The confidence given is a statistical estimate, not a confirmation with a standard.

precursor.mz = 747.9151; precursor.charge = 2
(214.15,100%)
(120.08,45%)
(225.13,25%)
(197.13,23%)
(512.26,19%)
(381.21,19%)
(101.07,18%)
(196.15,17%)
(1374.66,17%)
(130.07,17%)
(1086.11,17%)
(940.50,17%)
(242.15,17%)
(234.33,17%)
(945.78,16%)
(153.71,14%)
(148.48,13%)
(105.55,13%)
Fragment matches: {"a(1)": 101.07, "immonium F": 120.08, "a(2)": 214.15, "b(2)-NH3": 225.13, "b(2)": 242.15, "y(3)": 381.21, "y(4)": 512.26}
Peptide candidates:
* QLLEAITTLMFSK (prob. 90%)
Modified residues: none; Calculated monoisotopic mass: 1493.8164 Da; Explained intensity: 57%; Bonds covered: 3 of 12; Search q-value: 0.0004; Protein match: Post-transcriptional regulator MKT1 (MKT1, Q587E3); Location: 609-621; Residues the ladder does not order: Q1-L2, L3-L9, F11-K13

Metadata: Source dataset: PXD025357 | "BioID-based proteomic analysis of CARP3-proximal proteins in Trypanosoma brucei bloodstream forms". This one is from Trypanosoma brucei. Recorded for this sample: material: cells; time: bloodstream form. The protease here was trypsin. These spectra were measured on Q Exactive. Charge deconvolution was applied to those fragments whose charge was readable.